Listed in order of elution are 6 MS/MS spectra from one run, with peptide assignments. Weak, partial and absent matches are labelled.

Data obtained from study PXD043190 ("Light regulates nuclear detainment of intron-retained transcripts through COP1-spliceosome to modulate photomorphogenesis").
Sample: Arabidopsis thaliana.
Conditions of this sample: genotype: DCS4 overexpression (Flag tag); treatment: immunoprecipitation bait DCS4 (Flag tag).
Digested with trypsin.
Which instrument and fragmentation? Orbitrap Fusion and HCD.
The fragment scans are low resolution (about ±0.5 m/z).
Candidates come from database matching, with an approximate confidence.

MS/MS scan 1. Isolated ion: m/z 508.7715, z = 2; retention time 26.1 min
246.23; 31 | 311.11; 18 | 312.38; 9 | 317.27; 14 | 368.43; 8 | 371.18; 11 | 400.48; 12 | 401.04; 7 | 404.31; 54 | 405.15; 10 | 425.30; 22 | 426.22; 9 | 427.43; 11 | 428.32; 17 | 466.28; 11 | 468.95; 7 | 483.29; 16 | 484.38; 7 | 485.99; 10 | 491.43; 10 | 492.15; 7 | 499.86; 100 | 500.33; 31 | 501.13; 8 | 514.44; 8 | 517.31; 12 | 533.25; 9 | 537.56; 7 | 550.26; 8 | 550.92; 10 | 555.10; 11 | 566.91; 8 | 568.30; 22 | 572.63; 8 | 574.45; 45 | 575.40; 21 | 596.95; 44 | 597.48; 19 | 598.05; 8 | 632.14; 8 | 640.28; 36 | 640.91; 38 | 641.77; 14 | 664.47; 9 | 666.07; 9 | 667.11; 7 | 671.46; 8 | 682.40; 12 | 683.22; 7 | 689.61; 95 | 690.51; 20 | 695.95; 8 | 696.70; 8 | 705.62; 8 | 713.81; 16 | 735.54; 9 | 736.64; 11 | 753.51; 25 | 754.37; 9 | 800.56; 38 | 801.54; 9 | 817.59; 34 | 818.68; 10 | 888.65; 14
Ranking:
  QAQDGISAVK - firm, 99%
Precursor error: -1.4 ppm
Backbone bonds with an ion: 8 of 9
Fragment assignments: 246.23 = y2, 317.27 = y3, 404.31 = y4, 405.15 = y4 M+1, 425.30 = b4-H2O, 483.29 = b5-NH3, 484.38 = b5-NH3 M+1, 499.86 = p-H2O++, 517.31 = y5, 574.45 = y6, 575.40 = y6 M+1, 671.46 = y7-H2O, 682.40 = b7-H2O, 683.22 = b7-H2O M+1, 689.61 = y7, 690.51 = y7 M+1, 753.51 = b8-H2O, 817.59 = y8, 818.68 = y8 M+1, 888.65 = y9

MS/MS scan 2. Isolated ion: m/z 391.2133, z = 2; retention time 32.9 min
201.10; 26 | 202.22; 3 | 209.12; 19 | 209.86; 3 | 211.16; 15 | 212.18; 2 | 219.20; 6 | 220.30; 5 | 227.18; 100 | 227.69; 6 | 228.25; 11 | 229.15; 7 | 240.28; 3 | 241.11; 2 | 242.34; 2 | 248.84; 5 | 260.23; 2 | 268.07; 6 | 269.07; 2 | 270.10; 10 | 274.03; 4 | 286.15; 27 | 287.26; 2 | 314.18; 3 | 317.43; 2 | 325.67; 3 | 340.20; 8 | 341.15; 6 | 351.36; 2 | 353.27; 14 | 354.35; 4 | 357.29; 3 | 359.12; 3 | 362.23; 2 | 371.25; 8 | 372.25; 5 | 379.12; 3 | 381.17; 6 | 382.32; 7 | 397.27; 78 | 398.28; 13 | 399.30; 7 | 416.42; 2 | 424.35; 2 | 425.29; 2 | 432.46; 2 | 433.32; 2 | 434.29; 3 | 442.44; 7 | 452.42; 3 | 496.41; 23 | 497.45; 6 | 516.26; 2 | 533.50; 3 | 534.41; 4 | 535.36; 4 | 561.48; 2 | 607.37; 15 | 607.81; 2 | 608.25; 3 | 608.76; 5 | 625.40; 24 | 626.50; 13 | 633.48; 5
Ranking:
  GVEVGLAH - firm, 99%
Precursor error: -1.2 ppm
Backbone bonds with an ion: 5 of 7
Fragment assignments: 209.12 = y2-H2O, 227.18 = y2, 286.15 = b3, 340.20 = y3, 397.27 = y4, 398.28 = y4 M+1, 424.35 = b5-H2O, 496.41 = y5, 497.45 = y5 M+1, 607.37 = y6-H2O, 625.40 = y6

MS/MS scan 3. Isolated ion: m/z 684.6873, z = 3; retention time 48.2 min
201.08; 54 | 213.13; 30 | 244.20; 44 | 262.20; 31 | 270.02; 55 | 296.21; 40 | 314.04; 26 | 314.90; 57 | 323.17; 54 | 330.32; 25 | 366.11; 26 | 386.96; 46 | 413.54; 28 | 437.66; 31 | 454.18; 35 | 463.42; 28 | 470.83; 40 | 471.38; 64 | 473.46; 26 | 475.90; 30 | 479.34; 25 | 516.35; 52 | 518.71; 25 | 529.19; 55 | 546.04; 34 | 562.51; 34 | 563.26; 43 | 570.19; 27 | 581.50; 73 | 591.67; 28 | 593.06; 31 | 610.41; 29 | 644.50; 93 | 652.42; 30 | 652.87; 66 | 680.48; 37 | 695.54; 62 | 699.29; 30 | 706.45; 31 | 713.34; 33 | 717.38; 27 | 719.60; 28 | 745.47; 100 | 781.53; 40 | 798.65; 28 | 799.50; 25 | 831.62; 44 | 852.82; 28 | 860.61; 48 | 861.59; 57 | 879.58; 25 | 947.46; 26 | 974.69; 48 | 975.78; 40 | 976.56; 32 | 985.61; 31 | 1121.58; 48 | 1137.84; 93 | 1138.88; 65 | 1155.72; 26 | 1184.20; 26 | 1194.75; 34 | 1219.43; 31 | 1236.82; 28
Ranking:
  VTIVQSSTVYNDTPATIDK - fair, 75%
  VTIVQSSTVYNDTPATLDK - speculative, 20%
The I/L forms fit the peaks equally well.
Fragment assignments for the leading candidate: 201.08 = b2, 262.20 = y2, 413.54 = b4, 644.50 = y6, 713.34 = y13++, 745.47 = y7, 798.65 = b8-H2O, 860.61 = y8, 974.69 = y9, 1137.84 = y10, 1138.88 = y10 M+1, 1236.82 = y11

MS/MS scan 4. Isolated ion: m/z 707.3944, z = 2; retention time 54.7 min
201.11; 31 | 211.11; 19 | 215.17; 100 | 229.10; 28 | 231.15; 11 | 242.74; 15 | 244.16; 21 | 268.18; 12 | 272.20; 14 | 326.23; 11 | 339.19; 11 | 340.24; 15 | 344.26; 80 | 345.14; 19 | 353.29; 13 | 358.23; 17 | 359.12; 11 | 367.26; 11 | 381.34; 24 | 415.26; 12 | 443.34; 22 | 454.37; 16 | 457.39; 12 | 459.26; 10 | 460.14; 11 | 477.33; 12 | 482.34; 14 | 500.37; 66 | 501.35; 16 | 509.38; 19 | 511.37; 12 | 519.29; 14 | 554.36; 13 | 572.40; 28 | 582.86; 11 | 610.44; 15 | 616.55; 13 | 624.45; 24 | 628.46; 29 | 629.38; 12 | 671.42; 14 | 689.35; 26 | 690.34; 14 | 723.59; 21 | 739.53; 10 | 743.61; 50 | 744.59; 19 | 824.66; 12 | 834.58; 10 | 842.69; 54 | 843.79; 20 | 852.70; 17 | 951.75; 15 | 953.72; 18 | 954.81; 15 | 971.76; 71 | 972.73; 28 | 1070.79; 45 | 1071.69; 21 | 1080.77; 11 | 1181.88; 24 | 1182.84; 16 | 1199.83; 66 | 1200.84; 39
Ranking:
  TIEVEVDKPLGLT - firm, 99%
Precursor error: -1.4 ppm
Backbone bonds with an ion: 8 of 12
Fragment assignments: 215.17 = b2, 272.20 = y3-H2O, 326.23 = b3-H2O, 344.26 = b3, 415.26 = a4, 443.34 = b4, 482.34 = y5-H2O, 500.37 = y5, 501.35 = y5 M+1, 554.36 = b5-H2O, 572.40 = b5, 628.46 = y6, 629.38 = y6 M+1, 671.42 = b6, 743.61 = y7, 744.59 = y7 M+1, 824.66 = y8-H2O, 842.69 = y8, 843.79 = y8 M+1, 971.76 = y9, 972.73 = y9 M+1, 1070.79 = y10, 1071.69 = y10 M+1, 1181.88 = b11, 1182.84 = b11 M+1, 1199.83 = y11, 1200.84 = y11 M+1

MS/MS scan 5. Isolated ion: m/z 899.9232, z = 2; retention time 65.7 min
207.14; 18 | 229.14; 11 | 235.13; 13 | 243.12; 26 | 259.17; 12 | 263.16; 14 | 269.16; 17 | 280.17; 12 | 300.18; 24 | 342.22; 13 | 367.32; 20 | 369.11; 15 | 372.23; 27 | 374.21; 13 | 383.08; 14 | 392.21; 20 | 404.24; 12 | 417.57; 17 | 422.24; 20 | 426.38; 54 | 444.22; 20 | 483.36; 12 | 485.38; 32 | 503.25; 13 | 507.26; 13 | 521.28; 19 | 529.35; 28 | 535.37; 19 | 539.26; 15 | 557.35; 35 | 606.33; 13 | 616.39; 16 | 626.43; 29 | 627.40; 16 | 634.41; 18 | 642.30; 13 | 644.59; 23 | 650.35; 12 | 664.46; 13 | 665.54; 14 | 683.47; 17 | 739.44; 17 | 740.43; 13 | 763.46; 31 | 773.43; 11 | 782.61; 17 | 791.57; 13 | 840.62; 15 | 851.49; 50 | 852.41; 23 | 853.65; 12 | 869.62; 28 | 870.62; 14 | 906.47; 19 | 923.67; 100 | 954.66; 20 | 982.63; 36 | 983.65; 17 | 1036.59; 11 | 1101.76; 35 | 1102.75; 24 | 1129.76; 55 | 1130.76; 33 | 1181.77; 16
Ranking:
  LEEYVEIPSDSGISFN - firm, 99%
Precursor error: +0.5 ppm
Backbone bonds with an ion: 9 of 15
Fragment assignments: 243.12 = b2, 263.16 = y2-NH3, 280.17 = y2, 367.32 = y3, 372.23 = b3, 507.26 = a4, 535.37 = b4, 606.33 = a5 or y6-H2O, 616.39 = b5-H2O, 634.41 = b5, 739.44 = y7, 763.46 = b6, 906.47 = y9-NH3, 923.67 = y9, 1036.59 = y10

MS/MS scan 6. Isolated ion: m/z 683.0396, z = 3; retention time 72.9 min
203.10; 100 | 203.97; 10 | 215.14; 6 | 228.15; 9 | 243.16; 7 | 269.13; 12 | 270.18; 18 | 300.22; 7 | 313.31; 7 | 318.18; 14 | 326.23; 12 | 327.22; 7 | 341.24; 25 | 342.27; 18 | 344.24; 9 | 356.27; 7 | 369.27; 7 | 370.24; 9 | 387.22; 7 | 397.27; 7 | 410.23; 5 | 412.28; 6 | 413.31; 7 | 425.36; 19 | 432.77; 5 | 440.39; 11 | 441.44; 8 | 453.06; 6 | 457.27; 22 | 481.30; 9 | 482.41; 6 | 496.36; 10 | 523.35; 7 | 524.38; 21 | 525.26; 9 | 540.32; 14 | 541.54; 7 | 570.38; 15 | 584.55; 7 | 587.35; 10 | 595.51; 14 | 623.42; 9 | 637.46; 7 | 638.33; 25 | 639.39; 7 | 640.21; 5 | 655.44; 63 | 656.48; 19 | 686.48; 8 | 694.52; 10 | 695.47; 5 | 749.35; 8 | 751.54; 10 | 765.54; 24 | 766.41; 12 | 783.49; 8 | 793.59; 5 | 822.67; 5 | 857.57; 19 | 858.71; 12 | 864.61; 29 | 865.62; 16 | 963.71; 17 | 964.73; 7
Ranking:
  VGLVAPIDVVVQPGNTGLDPS - good, 90%
Precursor error: -1.3 ppm
Backbone bonds with an ion: 9 of 20
Fragment assignments: 203.10 = y2, 270.18 = b3, 300.22 = y3-H2O, 318.18 = y3, 369.27 = b4, 413.31 = y4-H2O, 440.39 = b5, 765.54 = b8, 766.41 = b8 M+1, 857.57 = y9, 858.71 = y9 M+1, 864.61 = b9, 963.71 = b10, 964.73 = b10 M+1